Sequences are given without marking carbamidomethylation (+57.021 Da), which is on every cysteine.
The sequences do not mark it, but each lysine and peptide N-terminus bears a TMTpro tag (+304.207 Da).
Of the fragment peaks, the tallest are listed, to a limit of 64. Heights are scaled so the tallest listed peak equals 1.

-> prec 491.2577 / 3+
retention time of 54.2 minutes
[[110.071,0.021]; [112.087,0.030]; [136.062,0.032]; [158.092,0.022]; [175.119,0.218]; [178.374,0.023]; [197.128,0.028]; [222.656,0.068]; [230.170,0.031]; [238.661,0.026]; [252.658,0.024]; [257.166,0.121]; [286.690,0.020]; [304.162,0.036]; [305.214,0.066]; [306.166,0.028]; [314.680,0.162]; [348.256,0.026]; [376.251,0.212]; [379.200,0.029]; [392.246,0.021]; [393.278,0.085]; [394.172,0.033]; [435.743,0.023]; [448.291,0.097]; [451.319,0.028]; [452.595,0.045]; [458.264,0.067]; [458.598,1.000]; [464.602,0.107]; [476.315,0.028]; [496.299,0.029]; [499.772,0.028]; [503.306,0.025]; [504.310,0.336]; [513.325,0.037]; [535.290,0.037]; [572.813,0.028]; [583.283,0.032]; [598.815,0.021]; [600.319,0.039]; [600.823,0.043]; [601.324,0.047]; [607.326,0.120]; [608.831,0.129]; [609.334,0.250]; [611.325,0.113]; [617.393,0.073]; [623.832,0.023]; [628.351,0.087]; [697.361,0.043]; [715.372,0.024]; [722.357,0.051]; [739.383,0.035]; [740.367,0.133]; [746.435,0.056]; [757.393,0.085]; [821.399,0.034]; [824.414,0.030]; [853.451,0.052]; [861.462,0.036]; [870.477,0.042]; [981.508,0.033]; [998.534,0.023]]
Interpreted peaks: 458.598 [precursor-H3PO4 3+] | 504.310 [b_2] | 175.119 [y_1] | 376.251 [b_1] | 314.680 [y_5-H3PO4 2+] | 257.166 [y_4-H3PO4 2+] | 628.351 [y_5-H3PO4] | 757.393 [y_6-H3PO4] | 617.393 [b_3] | 222.656 [y_3 2+] | 305.214 [whole tag] | 746.435 [b_4] | 870.477 [y_7-H3PO4] | 513.325 [y_4-H3PO4] | 861.462 [b_5] | 112.087 [imm(R-NH3)] | 379.200 [y_6-H3PO4 2+] | 499.772 [y_8-H3PO4 2+] | 476.315 [a_2] | 348.256 [a_1] | 998.534 [y_8-H3PO4] | 435.743 [y_7-H3PO4 2+] | 158.092 [y_1-NH3]
Leading candidate: AQIEDS[Phospho]LRR
How sure: 0.99
PTMs: phosphorylation on S6
Bond coverage: 7 of 8
Organism: Mus musculus
Residues whose order the peaks leave open: L7-R8

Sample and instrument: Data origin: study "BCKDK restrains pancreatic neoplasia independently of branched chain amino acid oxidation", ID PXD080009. The origin of the sample is Mus musculus. The sample: material: pancreas tissue; extract: phosphopeptide enrichment (Fe-NTA). Proteins were digested with trypsin. Fragment spectra were generated by HCD and measured on Orbitrap Fusion Lumos.